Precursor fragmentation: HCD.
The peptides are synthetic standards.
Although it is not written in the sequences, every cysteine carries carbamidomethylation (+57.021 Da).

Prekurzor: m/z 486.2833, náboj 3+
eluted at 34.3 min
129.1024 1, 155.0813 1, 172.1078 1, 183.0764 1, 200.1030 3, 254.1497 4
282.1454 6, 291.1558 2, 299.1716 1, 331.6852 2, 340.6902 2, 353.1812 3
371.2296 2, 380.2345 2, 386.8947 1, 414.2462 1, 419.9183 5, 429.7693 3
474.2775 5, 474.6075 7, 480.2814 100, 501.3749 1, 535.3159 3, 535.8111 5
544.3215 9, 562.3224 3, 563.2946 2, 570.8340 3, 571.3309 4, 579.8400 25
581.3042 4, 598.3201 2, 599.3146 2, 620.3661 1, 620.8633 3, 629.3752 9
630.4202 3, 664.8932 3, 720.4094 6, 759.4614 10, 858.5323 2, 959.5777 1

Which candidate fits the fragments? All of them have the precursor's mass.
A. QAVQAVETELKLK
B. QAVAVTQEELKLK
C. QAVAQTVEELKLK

QAVAQTVEELKLK, option C. How many b and y ions match? 8 for A, 10 for B and 14 for C.

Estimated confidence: near certain, 99%
Peak assignments: y1-H2O (129.1024), a2 (172.1078), b2-NH3 (183.0764), b2 (200.1030), b3-NH3 (282.1454), b3 (299.1716), b4-NH3 (353.1812), y6-H2O^2 (371.2296), y6^2 (380.2345), y10^3 (386.8947), y11^3 (419.9183), y7^2 (429.7693), p-H2O^3 (480.2814), y4 (501.3749), y9-H2O^2 (535.3159), y9-NH3^2 (535.8111), y9^2 (544.3215), y10-H2O^2 (570.8340), y10-NH3^2 (571.3309), y10^2 (579.8400), b6-H2O (581.3042), b6 (599.3146), y11-H2O^2 (620.3661), y11-NH3^2 (620.8633), y11^2 (629.3752), y5 (630.4202), y12^2 (664.8932), y6 (759.4614), y7 (858.5323), y8 (959.5777)